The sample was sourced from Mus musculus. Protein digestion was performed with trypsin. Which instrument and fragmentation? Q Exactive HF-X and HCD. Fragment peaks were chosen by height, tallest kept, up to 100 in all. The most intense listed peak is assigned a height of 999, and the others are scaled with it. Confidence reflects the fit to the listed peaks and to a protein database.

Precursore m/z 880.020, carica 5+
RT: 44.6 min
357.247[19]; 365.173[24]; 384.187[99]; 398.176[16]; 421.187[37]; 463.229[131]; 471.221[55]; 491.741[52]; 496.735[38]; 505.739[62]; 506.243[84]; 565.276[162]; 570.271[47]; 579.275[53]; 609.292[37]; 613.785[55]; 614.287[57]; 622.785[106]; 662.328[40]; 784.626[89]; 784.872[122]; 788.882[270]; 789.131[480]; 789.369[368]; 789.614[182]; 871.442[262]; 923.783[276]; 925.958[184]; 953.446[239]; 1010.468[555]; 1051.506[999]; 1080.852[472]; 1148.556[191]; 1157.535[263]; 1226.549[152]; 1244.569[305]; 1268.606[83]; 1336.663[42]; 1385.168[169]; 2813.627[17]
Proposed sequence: FGSPHADQLGFSPSAQPHGHTFNQSSSSQWRQDALSSQRK, 60%
Measured neutral mass: 4395.064 Da
Explained peaks:
1051.506,y28 3+
1010.468,b10
1244.569,b12
923.783,y24 3+
1157.535,b11
953.446,b9
1148.556,y31 3+
925.958,y16 2+
1385.168,y24 2+
1226.549,b12-H2O
622.785,b12 2+
384.187,internal PSAQ
505.739,b10 2+
614.287,b12-H2O 2+ isotope
613.785,b12-H2O 2+
579.275,b11 2+
570.271,b11-H2O 2+
662.328,internal PHADQL
496.735,b10-H2O 2+